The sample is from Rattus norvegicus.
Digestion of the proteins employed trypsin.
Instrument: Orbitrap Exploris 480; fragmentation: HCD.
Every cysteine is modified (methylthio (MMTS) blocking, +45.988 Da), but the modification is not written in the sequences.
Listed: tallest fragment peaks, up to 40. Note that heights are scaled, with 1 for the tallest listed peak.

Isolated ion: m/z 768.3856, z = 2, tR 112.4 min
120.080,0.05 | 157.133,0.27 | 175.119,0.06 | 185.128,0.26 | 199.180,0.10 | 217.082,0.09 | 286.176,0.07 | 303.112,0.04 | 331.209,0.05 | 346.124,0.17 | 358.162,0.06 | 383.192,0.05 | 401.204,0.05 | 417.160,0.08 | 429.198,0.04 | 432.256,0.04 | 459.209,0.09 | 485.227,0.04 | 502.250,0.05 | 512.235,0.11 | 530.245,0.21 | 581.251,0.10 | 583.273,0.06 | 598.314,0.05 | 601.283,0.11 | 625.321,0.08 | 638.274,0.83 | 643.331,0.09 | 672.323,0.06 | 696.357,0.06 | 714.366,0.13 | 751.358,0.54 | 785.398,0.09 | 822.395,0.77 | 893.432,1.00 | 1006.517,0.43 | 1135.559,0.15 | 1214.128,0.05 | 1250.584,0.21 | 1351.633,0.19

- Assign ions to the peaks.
  - 175.119: y1
- 331.209: y3
- 432.256: y4
- 581.251: y5
- 638.274: y6
- 751.358: y7
- 822.395: y8
- 893.432: y9
- 1006.517: y10
- 1135.559: y11
- 1250.584: y12
- 1351.633: y13
- 185.128: b2
- 286.176: b3
- 401.204: b4
- 530.245: b5
- 643.331: b6
- 714.366: b7
- 785.398: b8
- 383.192: b4-H2O
- 512.235: b5-H2O
- 625.321: b6-H2O
- 696.357: b7-H2O
- 157.133: a2
- 502.250: a5
- 217.082: int. TD
- 346.124: int. TDE
- 358.162: int. DEL
- 429.198: int. DELA
- 459.209: int. LTDE

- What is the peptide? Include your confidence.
  ALTDELAALGCTGVR, 99%

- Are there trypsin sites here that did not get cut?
  Zero.

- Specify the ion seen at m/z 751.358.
  m/z 751.358 is due to y7, that is, the last 7 residues (LGCTGVR), charge 1+.

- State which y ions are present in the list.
  y1, y3, y4, y5, y6, y7, y8, y9, y10, y11, y12 and y13.

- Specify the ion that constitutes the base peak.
  m/z 893.432 represents y9, namely the last 9 residues (AALGCTGVR), charge 1+.